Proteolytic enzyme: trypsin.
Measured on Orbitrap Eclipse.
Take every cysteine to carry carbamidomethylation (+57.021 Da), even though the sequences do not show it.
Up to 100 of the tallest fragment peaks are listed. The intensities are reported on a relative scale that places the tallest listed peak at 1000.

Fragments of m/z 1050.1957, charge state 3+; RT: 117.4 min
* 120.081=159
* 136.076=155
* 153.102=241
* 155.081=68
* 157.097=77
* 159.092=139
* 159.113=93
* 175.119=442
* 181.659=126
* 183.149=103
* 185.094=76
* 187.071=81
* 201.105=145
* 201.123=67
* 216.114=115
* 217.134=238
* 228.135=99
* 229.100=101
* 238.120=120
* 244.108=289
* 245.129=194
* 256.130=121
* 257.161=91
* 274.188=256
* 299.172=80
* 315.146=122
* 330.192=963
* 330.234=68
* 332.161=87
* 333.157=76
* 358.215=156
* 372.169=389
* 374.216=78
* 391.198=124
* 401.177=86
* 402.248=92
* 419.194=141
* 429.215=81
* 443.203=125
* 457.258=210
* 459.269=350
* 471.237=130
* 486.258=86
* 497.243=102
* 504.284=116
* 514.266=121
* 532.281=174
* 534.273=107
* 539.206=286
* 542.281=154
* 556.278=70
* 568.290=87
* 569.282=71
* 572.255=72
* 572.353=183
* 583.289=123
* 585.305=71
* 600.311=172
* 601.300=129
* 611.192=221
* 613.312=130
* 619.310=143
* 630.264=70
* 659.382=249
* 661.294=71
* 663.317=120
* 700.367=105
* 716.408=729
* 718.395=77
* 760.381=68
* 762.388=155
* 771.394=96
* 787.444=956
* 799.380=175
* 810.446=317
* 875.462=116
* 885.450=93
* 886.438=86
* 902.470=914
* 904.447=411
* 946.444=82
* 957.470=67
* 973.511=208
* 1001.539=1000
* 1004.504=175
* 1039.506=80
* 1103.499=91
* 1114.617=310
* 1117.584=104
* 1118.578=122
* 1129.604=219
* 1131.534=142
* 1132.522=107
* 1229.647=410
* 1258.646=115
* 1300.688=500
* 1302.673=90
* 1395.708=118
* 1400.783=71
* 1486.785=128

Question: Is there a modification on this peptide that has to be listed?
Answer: The answer is no.

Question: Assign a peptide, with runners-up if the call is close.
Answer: GWQVAAGEFGQPGTYLSVADIVDAGSLGQVR, very high, 99%

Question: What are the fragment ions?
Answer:
mz,ion
120.081,immonium F
136.076,immonium Y
155.081,int PG
159.092,immonium W
175.119,y1
187.071,int GE
201.123,int LS
216.114,a2
228.135,int QV
238.120,int PGT-18
244.108,b2
256.130,int PGT
257.161,y2-17
274.188,y2
299.172,int QVA
315.146,int WQ
330.192,y6^2
333.157,int FGQ
372.169,b3
402.248,y3
419.194,int PGTY
459.269,y4
471.237,b4
532.281,int PGTYL
542.281,b5
572.353,y5
613.312,b6
619.310,int PGTYLS
659.382,y6
716.408,y7
787.444,y8
799.380,b8
885.450,y9-17
902.470,y9
946.444,b9
1001.539,y10
1114.617,y11
1131.534,b11
1229.647,y12
1300.688,y13
1486.785,y15

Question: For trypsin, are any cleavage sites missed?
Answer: No, none.

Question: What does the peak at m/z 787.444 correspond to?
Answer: m/z 787.444 represents y8, namely the last 8 residues (AGSLGQVR), charge 1+.

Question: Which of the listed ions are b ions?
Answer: b2, b3, b4, b5, b6, b8, b9 and b11.

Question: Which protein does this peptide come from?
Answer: Conserved protein (Rv1156, O06554), residues 147 to 177.